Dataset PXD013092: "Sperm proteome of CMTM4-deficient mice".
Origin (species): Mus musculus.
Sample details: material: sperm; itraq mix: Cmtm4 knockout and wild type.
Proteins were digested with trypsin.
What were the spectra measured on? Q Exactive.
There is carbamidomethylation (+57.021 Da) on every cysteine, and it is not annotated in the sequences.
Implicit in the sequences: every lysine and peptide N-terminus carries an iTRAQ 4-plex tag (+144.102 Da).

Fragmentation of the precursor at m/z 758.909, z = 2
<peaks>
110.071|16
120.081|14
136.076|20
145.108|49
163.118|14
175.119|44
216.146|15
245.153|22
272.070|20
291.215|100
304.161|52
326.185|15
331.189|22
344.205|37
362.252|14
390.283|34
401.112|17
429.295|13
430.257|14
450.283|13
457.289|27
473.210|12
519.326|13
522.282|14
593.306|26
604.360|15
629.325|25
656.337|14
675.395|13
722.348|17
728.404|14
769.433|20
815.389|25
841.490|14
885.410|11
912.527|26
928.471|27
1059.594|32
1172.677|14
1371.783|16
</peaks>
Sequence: YGIDEYLEVK
Match confidence: almost certain, 99%
Molecular formula: C65[13C]6H109N13[15N]2O21; Monoisotopic mass: 1515.8064 Da; Cleavages seen: 6 of 9; Protein: Succinate-semialdehyde dehydrogenase, mitochondrial (Aldh5a1, Q8BWF0); Order taken from the database: Y1-D4
Explained peaks: 291.22 (y1), 145.11 (whole tag), 390.28 (y2), 593.31 (b4), 136.08 (imm. Y), 722.35 (b5), 519.33 (y3), 450.28 (a3), 885.41 (b6)